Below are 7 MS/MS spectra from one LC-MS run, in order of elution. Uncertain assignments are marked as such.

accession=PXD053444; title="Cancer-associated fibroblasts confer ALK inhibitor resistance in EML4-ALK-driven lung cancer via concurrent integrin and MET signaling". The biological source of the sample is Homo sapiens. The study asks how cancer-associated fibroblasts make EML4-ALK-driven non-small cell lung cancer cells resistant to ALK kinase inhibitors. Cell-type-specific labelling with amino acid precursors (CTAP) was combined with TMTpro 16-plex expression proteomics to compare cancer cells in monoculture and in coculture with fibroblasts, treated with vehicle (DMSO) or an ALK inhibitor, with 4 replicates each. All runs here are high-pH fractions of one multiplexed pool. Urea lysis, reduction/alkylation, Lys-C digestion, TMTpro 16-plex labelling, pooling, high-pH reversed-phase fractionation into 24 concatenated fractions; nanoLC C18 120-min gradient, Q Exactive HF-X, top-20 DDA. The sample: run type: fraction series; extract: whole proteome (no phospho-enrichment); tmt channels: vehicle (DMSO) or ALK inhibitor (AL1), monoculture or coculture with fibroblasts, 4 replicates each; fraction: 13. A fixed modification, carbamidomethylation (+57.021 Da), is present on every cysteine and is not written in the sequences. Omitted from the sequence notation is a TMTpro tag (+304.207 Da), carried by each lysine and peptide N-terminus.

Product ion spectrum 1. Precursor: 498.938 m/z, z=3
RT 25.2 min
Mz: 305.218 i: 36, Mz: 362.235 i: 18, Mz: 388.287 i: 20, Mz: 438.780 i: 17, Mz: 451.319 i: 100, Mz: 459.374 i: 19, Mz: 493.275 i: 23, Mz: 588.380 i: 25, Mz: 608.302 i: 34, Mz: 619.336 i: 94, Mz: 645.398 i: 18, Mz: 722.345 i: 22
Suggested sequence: GMDNQGHK (0.99)
From protein: Transcriptional regulator ATRX (ATRX, P46100)
Protein positions: 859-866
Fragment matches: b1 (362.24), y1 (451.32), b2 (493.28), y2 (588.38), b3 (608.30), y3 (645.40), b4 (722.35)

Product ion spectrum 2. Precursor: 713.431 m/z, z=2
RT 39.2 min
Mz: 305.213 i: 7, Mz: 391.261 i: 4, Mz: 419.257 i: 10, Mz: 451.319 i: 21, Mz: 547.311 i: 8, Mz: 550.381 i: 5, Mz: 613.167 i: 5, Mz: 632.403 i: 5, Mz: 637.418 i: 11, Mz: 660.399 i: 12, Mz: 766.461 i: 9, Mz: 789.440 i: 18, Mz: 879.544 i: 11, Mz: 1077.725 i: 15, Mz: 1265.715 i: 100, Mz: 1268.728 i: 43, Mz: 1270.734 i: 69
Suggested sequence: NQIESVK (0.98)
From protein: Transient receptor potential cation channel subfamily A member 1 (TRPA1, O75762)
Protein positions: 109-115
Fragment matches: tag ion (305.21), a1 (391.26), b1 (419.26), y1 (451.32), b2 (547.31), y2 (550.38), a3 (632.40), y3 (637.42), b3 (660.40), y4 (766.46), b4 (789.44), y5 (879.54)

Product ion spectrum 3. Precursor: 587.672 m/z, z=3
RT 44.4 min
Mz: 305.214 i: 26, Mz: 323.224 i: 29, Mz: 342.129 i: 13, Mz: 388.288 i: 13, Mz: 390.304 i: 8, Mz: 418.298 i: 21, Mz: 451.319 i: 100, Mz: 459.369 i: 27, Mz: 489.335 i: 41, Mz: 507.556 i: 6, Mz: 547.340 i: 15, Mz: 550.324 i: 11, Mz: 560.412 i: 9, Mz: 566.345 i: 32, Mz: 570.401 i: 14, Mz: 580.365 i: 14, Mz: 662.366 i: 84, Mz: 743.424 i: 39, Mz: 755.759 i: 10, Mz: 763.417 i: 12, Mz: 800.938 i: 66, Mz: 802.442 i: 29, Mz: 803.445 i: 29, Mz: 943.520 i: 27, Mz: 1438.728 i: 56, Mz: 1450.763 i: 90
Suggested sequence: LEDTVRYEK (0.98)
From protein: Rho GTPase-activating protein 24 (ARHGAP24, Q8N264)
Protein positions: 137-145
Fragment matches: tag ion (305.21), a1 (390.30), b1 (418.30), y1 (451.32), b2 (547.34), y6^2 (550.32), y2 (580.37), b3 (662.37), y3 (743.42), b4 (763.42)

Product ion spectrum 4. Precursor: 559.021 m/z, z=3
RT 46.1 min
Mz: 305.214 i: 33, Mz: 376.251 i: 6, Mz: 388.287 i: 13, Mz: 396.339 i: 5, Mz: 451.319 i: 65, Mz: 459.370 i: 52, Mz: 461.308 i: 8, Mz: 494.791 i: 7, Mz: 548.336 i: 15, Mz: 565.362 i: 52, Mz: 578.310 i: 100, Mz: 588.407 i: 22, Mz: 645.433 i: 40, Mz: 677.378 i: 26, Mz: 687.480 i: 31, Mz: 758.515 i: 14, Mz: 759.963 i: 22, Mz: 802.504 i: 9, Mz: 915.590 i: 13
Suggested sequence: no reliable match

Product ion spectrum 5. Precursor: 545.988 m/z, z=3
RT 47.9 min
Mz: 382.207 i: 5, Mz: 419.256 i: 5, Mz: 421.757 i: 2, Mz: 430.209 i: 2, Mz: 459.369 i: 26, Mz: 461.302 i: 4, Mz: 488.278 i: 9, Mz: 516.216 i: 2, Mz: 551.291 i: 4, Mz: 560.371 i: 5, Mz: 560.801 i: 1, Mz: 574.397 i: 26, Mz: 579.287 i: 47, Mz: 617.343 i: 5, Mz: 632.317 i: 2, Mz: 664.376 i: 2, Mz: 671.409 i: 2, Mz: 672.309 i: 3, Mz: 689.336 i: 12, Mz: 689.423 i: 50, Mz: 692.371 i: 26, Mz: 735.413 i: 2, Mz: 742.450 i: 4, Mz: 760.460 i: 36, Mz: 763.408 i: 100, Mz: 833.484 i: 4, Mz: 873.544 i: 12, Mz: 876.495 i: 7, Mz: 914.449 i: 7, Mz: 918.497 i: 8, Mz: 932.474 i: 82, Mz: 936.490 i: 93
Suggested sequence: unassigned

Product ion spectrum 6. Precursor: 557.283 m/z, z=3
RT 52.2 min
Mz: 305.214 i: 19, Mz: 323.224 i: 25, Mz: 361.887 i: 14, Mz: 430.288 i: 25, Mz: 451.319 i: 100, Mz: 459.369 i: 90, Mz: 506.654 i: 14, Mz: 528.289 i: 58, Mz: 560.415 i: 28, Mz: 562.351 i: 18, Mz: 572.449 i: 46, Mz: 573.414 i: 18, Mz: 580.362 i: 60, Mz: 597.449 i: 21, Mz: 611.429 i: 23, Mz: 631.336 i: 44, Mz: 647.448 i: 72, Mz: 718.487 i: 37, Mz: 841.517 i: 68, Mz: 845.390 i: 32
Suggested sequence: no reliable match

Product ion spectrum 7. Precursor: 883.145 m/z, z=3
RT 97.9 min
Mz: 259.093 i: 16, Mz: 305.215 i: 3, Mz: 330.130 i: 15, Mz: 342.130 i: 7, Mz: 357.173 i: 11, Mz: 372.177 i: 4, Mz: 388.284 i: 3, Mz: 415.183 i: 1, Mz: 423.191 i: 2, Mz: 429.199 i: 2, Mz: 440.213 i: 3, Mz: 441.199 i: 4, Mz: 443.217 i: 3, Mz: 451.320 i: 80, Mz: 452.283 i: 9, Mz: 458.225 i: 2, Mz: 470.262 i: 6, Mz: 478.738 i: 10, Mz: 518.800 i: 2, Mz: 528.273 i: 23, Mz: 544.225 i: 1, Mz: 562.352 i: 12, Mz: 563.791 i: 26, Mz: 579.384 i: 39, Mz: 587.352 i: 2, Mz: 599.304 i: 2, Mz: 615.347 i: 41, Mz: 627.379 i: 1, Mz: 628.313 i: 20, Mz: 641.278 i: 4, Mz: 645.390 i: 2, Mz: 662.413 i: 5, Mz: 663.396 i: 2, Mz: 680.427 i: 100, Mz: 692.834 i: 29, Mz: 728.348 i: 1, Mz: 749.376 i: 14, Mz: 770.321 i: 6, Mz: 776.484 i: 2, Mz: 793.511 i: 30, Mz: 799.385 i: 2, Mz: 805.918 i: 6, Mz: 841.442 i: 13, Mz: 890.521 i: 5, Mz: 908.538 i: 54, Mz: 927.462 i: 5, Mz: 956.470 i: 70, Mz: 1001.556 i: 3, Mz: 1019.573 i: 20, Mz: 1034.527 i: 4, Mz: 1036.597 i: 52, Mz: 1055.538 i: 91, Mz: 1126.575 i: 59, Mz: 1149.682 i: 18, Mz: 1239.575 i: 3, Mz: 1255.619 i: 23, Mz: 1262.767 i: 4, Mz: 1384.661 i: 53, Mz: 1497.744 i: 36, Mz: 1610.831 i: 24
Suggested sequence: FYPEDVAEELIQDITQK with an M+1 precursor (0.90)
Fragment matches: internal EE (259.09), tag ion (305.22), internal AEE (330.13), internal PED (342.13), internal EEL (372.18), internal EDVA (415.18), internal VAEE (429.20), internal PEDV (441.20), internal AEEL (443.22), y1 (451.32), b1 (452.28), internal QDIT (458.23), internal LIQD (470.26), y6^2 (518.80), y2-17 (562.35), y2 (579.38), a2 (587.35), b2 (615.35), internal PEDVAE (641.28), y3-18 (662.41), y3-17 (663.40), y3 (680.43), y4-17 (776.48), y4 (793.51), b4 (841.44), y5-18 (890.52), y5 (908.54), b5 (956.47), y6-17 (1019.57), y6 (1036.60), b6 (1055.54), b7 (1126.58), y7 (1149.68), b8 (1255.62), y8 (1262.77), b9 (1384.66), b10 (1497.74), b11 (1610.83)